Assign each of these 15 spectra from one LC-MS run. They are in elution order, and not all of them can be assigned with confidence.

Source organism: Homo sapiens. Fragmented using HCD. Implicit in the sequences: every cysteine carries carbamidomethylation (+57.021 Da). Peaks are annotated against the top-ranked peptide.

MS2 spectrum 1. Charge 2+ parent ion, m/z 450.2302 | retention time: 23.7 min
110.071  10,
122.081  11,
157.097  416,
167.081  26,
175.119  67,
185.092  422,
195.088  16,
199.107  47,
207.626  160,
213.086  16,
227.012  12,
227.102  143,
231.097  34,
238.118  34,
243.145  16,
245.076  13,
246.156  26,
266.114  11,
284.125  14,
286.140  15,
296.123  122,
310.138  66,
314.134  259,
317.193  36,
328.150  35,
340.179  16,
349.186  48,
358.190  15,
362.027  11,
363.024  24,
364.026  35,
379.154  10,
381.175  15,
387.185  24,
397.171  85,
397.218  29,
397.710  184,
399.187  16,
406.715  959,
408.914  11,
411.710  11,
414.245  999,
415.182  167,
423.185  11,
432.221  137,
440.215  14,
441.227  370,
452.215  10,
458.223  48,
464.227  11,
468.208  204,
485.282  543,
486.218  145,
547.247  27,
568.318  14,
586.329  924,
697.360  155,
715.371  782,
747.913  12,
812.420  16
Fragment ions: 157.097 a2, 167.081 b2-18, 175.119 y1, 185.092 b2, 199.107 PE-28 internal, 207.626 y4^2, 213.086 ET-18 internal, 227.102 PE internal, 231.097 ET internal, 243.145 y5^2, 246.156 y2, 286.140 a3, 296.123 b3-18, 310.138 PET-18 internal, 314.134 b3, 317.193 y3, 328.150 PET internal, 349.186 y7-18^2, 358.190 y7^2, 387.185 a4, 397.171 b4-18, 397.218 y4-17, 397.710 y8-18^2, 399.187 PETA internal, 406.715 y8^2, 414.245 y4, 415.182 b4, 441.227 precursor-18^2, 458.223 a5, 468.208 b5-18, 485.282 y5, 486.218 b5, 568.318 y6-18, 586.329 y6, 697.360 y7-18, 715.371 y7, 812.420 y8
Rank 1: SPETAPAAR (0.99)

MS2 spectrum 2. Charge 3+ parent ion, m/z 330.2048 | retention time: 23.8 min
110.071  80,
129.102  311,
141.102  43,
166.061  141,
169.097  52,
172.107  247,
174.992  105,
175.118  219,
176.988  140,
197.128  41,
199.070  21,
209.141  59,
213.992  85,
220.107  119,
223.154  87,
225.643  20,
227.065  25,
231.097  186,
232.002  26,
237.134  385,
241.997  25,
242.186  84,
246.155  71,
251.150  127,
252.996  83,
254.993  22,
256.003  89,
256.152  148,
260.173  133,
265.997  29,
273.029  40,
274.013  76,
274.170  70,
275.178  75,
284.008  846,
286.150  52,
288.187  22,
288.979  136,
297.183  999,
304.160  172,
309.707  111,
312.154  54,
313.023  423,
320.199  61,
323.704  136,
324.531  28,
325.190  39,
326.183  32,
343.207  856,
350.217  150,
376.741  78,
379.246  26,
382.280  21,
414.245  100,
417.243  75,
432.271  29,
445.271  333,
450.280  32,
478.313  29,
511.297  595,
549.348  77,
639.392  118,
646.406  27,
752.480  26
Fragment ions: 110.071 immonium H, 141.102 PA-28 internal, 169.097 PA internal, 172.107 y3^2, 175.118 y1, 209.141 a2, 223.154 HI-28 internal, 237.134 b2, 242.186 IK internal, 246.155 y2, 251.150 HI internal, 256.152 y5^2, 288.187 b5^2, 297.183 y8^3, 320.199 y6^2, 323.704 b6^2, 324.531 precursor-17^3, 326.183 y3-17, 343.207 y3, 350.217 b3, 376.741 y7^2, 379.246 HIK internal, 414.245 y4, 445.271 y8^2, 478.313 b4, 511.297 y5, 639.392 y6, 646.406 b6, 752.480 y7
Rank 1: VHIKPAPAR (0.99)

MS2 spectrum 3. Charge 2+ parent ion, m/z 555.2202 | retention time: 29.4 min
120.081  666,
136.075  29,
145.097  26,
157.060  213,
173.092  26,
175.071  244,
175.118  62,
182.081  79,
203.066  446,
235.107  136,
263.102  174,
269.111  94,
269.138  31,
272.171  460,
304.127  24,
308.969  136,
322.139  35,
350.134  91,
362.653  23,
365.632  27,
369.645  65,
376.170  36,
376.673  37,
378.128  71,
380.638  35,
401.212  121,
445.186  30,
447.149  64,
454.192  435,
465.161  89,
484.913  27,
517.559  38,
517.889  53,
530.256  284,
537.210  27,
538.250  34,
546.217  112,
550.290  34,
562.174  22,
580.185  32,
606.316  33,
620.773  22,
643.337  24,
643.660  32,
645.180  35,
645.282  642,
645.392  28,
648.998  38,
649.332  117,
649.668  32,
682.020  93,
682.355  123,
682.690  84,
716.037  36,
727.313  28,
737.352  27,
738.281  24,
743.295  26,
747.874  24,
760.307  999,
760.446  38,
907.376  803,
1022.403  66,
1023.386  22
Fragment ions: 120.081 immonium F, 175.071 a2, 175.118 y1, 203.066 b2, 235.107 DF-28 internal, 263.102 DF internal, 272.171 y2, 322.139 a3, 350.134 b3, 378.128 DFD internal, 401.212 y3, 445.186 y7-18^2, 447.149 b4-18, 454.192 y7^2, 465.161 b4, 530.256 y4, 546.217 precursor-18^2, 562.174 b5-18, 580.185 b5, 645.282 y5, 760.307 y6, 907.376 y7, 1022.403 y8
Rank 1: SDFDDEEPR (0.99)

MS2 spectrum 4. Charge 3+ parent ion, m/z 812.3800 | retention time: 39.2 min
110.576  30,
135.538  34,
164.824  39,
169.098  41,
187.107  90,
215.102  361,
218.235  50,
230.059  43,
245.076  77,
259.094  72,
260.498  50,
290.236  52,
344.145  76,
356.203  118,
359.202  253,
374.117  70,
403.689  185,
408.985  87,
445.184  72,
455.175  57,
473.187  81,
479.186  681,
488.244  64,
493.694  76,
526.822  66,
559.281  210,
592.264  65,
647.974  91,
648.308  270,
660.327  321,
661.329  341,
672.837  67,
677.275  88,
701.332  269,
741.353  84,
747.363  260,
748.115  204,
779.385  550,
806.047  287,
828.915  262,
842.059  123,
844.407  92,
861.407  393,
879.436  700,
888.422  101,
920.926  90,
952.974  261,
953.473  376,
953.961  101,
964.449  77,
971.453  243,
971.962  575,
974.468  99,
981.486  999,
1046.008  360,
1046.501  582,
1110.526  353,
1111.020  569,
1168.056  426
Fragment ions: 187.107 a2, 215.102 b2, 245.076 DE internal, 259.094 EE internal, 344.145 b3, 359.202 y3, 374.117 DEE internal, 455.175 b4-18, 473.187 b4, 488.244 y4, 559.281 y5, 660.327 y6, 661.329 y6 M+1, 677.275 b6, 701.332 y13^2, 747.363 y7, 779.385 y14^2, 806.047 precursor-18^3, 828.915 y15^2, 844.407 b15^2, 861.407 y8, 879.436 y16^2, 952.974 y17^2, 953.473 y17^2 M+1, 971.453 y9-18, 981.486 y18^2, 1046.008 y19^2, 1046.501 y19^2 M+1, 1110.526 y20^2, 1111.020 y20^2 M+1, 1168.056 y21^2
Rank 1: VDEEGFTVRPDVTQNSTAEPSR selected as M+1 (0.90)

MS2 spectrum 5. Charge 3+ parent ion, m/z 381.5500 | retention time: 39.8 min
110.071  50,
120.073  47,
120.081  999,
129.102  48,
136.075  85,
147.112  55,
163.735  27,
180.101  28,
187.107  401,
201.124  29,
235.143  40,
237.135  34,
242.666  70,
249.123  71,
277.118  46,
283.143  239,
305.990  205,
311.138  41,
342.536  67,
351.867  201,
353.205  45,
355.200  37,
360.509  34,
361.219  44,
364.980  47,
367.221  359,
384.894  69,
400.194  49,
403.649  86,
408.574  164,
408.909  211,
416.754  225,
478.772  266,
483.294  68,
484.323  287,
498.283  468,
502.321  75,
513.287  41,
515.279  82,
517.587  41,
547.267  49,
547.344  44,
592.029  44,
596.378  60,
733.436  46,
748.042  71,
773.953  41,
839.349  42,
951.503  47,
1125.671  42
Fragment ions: 110.071 immonium H, 120.081 immonium F, 136.075 immonium Y, 187.107 y2, 237.135 VH internal, 283.143 a2, 311.138 b2, 355.200 y4, 367.221 y7^2, 416.754 y8^2, 478.772 b8^2, 483.294 y5, 498.283 y9^2, 547.267 b4, 596.378 y6, 733.436 y7
Rank 1: FYVHIKPAPA (0.99)

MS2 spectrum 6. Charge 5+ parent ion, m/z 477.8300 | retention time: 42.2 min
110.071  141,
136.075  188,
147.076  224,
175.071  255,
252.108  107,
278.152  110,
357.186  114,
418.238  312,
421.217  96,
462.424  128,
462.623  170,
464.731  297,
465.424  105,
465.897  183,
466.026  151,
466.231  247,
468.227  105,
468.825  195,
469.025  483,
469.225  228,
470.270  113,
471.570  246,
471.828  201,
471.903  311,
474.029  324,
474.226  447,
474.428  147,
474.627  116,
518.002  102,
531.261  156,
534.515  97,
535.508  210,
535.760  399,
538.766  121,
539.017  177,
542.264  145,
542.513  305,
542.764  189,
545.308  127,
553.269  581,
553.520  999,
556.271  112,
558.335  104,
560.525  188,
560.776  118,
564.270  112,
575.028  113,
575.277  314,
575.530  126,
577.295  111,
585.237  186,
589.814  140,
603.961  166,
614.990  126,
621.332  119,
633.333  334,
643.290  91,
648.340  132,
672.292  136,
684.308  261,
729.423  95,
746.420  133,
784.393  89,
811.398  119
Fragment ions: 110.071 immonium H, 136.075 immonium Y, 470.270 y4, 474.226 precursor-18^5, 474.428 precursor-17^5, 474.627 precursor-17^5 M+1, 589.814 y10^2, 633.333 y5, 746.420 y6
Rank 1: [Acetyl]-EHFWGEKNHGFEVLYHSVK (0.60)

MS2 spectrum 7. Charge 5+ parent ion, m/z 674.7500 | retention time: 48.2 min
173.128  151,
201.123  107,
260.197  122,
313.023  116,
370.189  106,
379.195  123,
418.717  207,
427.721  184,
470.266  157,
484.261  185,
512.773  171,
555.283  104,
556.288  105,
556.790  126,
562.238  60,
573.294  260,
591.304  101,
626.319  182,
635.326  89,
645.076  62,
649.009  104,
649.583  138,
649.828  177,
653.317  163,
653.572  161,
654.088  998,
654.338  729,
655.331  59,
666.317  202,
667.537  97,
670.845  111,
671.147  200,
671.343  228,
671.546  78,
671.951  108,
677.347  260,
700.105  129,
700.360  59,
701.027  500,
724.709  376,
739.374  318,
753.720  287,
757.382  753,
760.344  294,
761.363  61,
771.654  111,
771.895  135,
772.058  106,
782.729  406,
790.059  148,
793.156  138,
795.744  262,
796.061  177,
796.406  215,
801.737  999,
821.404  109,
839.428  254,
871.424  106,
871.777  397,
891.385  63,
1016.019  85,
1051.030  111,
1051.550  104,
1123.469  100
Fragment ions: 173.128 SL-28 internal, 201.123 SL internal, 370.189 b7-18^2, 379.195 b7^2, 418.717 b8-18^2, 427.721 b8^2, 484.261 b9^2, 512.773 b10^2, 555.283 b5-18, 556.288 b11^2, 556.790 b11^2 M+1, 573.294 b5, 626.319 b13-18^2, 635.326 b13^2, 653.317 b6-17, 670.845 b14^2, 671.147 precursor-18^5, 671.343 precursor-17^5, 671.546 precursor-17^5 M+1, 677.347 y19^3, 701.027 y20^3, 724.709 y21^3, 739.374 b7-18, 753.720 y22^3, 757.382 b7, 782.729 y23^3, 801.737 y24^3, 839.428 y25^3, 871.777 y26^3, 1051.030 y20^2
Rank 1: [Acetyl]-SRSLSPSPLGSSAASTALERPSFLSQTGHGVSR (0.90)

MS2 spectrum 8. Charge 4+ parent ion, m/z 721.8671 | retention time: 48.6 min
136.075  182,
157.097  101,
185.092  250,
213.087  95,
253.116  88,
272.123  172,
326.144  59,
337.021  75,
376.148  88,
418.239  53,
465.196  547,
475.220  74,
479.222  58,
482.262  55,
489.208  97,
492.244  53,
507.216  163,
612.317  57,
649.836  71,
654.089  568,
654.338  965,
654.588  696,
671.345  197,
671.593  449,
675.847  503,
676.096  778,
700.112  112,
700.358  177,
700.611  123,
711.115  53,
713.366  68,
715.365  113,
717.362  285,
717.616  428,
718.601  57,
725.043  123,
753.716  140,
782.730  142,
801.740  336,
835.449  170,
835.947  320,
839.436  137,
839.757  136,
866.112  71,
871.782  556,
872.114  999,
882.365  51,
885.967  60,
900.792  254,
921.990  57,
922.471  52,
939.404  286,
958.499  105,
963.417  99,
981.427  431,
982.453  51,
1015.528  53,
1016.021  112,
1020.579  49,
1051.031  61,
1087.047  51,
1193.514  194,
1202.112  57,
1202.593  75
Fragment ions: 157.097 a2, 185.092 b2, 272.123 b3, 418.239 y4, 482.262 b5, 612.317 y6, 654.089 y26^4, 654.338 y26^4 M+1, 654.588 y26^4 M+2, 675.847 y27^4, 676.096 y27^4 M+1, 700.112 y28^4, 700.358 y28^4 M+1, 700.611 y28^4 M+2, 713.366 y7, 717.362 precursor-18^4, 717.616 precursor-17^4, 753.716 y22^3, 782.730 y23^3, 801.740 y24^3, 839.436 y25^3, 871.782 y26^3, 872.114 y26^3 M+1, 885.967 y16^2, 900.792 y27^3, 922.471 b19^2, 1015.528 y19^2, 1016.021 y19^2 M+1, 1051.031 y20^2, 1202.112 y24^2
Rank 1: SPSPLGSSAASTALERPSFLSQTGHGVSR (0.90)

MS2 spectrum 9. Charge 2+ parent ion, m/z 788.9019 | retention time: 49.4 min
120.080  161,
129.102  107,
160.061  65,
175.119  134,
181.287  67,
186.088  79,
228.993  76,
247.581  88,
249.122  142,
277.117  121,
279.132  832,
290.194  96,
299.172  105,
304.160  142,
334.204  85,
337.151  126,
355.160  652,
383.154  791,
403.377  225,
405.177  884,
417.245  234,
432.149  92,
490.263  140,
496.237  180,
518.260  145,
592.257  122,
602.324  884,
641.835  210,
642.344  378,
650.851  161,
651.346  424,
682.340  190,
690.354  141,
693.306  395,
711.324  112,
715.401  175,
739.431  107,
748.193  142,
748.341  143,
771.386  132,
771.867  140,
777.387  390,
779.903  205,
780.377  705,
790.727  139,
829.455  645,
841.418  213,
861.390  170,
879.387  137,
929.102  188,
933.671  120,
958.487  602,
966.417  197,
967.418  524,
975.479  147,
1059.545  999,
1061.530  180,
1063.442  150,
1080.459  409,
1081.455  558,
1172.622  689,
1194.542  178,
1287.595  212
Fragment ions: 120.080 immonium F, 175.119 y1, 186.088 GQ internal, 249.122 a2, 277.117 b2, 299.172 LGQ internal, 304.160 y2, 405.177 b3, 417.245 y3, 490.263 a4, 518.260 b4, 602.324 y5, 641.835 y11-18^2, 650.851 y11^2, 715.401 y6, 748.341 b6, 779.903 precursor-18^2, 780.377 precursor-17^2, 829.455 y7, 958.487 y8, 975.479 b8, 1059.545 y9, 1172.622 y10
Rank 1: FEQLTENLGQLER (0.99)

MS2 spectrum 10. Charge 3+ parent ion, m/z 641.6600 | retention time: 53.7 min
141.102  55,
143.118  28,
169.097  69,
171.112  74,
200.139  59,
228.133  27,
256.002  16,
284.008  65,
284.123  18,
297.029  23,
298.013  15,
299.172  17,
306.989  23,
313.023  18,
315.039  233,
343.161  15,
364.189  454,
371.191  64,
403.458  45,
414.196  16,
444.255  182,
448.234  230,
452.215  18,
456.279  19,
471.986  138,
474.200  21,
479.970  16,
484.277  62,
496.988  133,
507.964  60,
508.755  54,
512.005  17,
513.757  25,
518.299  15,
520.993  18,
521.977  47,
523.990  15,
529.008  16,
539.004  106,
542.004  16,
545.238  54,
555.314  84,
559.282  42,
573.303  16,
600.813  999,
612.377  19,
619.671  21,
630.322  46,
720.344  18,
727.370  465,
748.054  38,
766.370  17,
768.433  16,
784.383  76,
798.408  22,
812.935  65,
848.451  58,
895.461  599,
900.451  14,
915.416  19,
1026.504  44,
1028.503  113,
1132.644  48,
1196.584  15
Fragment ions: 141.102 PA-28 internal, 143.118 a2, 169.097 PA internal, 171.112 b2, 284.123 PAD internal, 299.172 LAGG internal, 343.161 GGDL internal, 364.189 y7^2, 371.191 b4, 444.255 y4, 448.234 y9^2, 452.215 PAPAD internal, 456.279 a5, 484.277 b5, 513.757 y10^2, 555.314 b6, 559.282 y5, 630.322 y6, 720.344 y15^2, 727.370 y7, 766.370 b9-18, 784.383 b9, 798.408 y8, 895.461 y9, 1026.504 y10, 1028.503 b11, 1196.584 b13
Rank 1: GLEALAGGDLMPAPADPTAR (0.99)

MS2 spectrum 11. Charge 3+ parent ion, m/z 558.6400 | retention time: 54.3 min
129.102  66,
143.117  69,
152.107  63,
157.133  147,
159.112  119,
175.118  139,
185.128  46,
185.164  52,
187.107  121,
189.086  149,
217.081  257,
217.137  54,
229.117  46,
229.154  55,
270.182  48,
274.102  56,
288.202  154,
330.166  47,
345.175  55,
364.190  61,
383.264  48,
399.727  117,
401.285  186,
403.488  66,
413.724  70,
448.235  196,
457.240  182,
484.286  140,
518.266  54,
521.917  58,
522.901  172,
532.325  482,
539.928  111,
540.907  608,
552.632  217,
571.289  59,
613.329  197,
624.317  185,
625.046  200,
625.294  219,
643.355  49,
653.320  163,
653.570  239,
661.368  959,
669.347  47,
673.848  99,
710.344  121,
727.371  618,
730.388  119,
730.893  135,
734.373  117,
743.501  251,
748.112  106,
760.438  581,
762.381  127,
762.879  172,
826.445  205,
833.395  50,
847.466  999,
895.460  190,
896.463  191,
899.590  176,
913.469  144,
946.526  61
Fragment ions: 159.112 VS-28 internal, 175.118 y1, 187.107 VS internal, 229.117 VE internal, 288.202 y2, 364.190 b6^2, 401.285 y3, 413.724 b7^2, 448.235 b8-18^2, 457.240 b8^2, 484.286 b4, 532.325 y4, 552.632 precursor-17^3, 571.289 b10^2, 613.329 b5, 643.355 y5-18, 661.368 y5, 710.344 b6-17, 727.371 b6, 760.438 y6, 826.445 b7, 847.466 y7, 895.460 b8-18, 896.463 b8-18 M+1, 913.469 b8, 946.526 y8
Rank 1: KQNIENVSVEMLLR selected as M+1 (0.90)

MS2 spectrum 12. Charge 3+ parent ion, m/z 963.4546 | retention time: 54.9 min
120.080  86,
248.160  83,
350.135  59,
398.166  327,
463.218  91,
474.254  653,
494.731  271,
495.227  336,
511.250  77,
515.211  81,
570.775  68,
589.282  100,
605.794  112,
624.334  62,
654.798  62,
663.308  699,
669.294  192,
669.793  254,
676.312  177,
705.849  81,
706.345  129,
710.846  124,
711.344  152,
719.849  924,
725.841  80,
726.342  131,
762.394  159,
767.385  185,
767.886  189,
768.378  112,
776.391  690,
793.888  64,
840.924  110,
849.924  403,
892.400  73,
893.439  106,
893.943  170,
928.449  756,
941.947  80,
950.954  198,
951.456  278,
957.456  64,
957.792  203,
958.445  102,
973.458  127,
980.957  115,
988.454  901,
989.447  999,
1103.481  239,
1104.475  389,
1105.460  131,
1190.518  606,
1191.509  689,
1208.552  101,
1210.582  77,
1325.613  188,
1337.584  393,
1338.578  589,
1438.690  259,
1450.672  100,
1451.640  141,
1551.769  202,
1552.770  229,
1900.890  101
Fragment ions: 120.080 immonium F, 248.160 y2, 350.135 FSD internal, 398.166 PNAD internal, 463.218 LFSD internal, 474.254 y4, 494.731 y9^2, 511.250 PNADL internal, 515.211 PSQSD internal, 589.282 y5, 605.794 b11^2, 624.334 PNADLL internal, 654.798 b12-17^2, 663.308 b12^2, 669.294 y12^2, 669.793 y12^2 M+1, 676.312 y6, 710.846 b13-18^2, 711.344 b13-18^2 M+1, 719.849 b13^2, 725.841 y13^2, 726.342 y13^2 M+1, 767.385 b14-18^2, 767.886 b14-18^2 M+1, 776.391 b14^2, 840.924 b15-18^2, 849.924 b15^2, 893.439 b16^2, 893.943 b16^2 M+1, 928.449 b8, 941.947 b17-18^2, 950.954 b17^2, 951.456 b17^2 M+1, 957.456 precursor-18^3, 957.792 precursor-18^3 M+1, 980.957 y18^2, 988.454 y9, 1103.481 y10, 1190.518 y11, 1210.582 b11, 1325.613 b12, 1337.584 y12, 1338.578 y12 M+1, 1438.690 b13, 1450.672 y13, 1551.769 b14, 1552.770 b14 M+1, 1900.890 b17
Rank 1: TTAIEHFQPNADLLFSDPSQSDPETK (0.90)

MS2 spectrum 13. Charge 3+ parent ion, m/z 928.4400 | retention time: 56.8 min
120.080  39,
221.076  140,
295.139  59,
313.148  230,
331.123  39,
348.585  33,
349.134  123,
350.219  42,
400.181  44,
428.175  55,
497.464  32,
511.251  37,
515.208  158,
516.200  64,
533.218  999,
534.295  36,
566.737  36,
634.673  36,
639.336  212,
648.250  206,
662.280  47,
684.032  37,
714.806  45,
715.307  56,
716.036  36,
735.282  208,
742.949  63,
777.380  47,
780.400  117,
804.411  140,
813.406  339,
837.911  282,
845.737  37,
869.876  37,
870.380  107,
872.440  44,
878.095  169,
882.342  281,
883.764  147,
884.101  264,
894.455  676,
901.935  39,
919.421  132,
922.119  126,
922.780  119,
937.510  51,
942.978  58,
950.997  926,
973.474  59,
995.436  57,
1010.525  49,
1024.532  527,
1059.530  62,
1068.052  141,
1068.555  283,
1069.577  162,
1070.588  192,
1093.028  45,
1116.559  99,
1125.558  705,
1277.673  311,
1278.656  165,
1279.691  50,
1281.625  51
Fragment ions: 120.080 immonium F, 221.076 y2, 295.139 PSQ-18 internal, 313.148 PSQ internal, 331.123 y3-18, 349.134 y3, 350.219 b3, 400.181 PSQS internal, 428.175 DPSQ internal, 511.251 PNADL internal, 515.208 y5-18, 516.200 y5-17, 533.218 y5, 534.295 b5-18, 639.336 b11^2, 648.250 y6, 735.282 y7, 780.400 b14^2, 837.911 b15^2, 882.342 y8, 894.455 b16^2, 922.119 precursor-18^3, 950.997 b17^2, 995.436 y9, 1024.532 b18^2, 1059.530 b19-17^2, 1068.052 b19^2, 1068.555 b19^2 M+1, 1116.559 b20-18^2, 1125.558 b20^2, 1277.673 b11, 1281.625 b23^2
Rank 1: LVHTTAIEHFQPNADLLFSDPSQSD selected as M+1 (0.90)

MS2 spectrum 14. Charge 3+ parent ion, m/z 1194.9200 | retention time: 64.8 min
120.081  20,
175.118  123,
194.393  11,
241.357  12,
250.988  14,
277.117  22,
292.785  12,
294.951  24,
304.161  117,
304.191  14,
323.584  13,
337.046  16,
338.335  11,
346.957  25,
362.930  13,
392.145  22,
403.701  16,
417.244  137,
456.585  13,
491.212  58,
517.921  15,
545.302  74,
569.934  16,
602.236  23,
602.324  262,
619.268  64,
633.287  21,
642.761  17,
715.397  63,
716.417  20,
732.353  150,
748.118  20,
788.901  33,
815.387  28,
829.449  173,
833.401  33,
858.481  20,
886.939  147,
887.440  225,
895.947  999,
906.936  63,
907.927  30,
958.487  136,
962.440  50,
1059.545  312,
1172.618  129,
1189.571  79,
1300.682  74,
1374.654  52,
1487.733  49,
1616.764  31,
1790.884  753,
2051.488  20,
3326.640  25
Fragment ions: 120.081 immonium F, 175.118 y1, 277.117 FE internal, 304.161 y2, 392.145 DFE internal, 417.244 y3, 491.212 VDFE internal, 545.302 y4, 602.324 y5, 788.901 y13^2, 829.449 y7, 886.939 y15-18^2, 887.440 y15-17^2, 895.947 y15^2, 958.487 y8, 1059.545 y9, 1172.618 y10, 1300.682 y11, 1790.884 y15
Rank 1: SSDLYSEIPALTRCAKVDFEQLTENLGQLER (0.90)

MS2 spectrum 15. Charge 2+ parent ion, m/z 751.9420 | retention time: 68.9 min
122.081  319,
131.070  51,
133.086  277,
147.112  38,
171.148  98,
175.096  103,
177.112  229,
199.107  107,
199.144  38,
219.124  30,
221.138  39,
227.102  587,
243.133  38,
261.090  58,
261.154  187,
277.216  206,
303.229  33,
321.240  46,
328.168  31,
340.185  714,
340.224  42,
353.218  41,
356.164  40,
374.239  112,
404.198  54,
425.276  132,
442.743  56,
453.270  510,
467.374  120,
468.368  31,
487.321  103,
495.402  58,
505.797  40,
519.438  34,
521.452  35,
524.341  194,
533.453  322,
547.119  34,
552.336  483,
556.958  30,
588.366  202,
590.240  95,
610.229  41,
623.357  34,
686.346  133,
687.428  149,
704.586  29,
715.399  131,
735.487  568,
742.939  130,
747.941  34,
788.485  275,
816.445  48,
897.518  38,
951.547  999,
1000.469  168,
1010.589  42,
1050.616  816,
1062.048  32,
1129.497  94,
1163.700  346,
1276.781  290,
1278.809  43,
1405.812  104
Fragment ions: 147.112 y1, 199.107 a2, 227.102 b2, 243.133 EL internal, 261.154 y2, 340.185 b3, 374.239 y3, 425.276 a4, 453.270 b4, 487.321 y4, 524.341 a5, 552.336 b5, 588.366 y5, 715.399 b6, 742.939 precursor-18^2, 788.485 y7, 816.445 b7, 951.547 y8, 1050.616 y9, 1163.700 y10, 1276.781 y11, 1405.812 y12
Rank 1: PELLVYTVTLINK (0.99)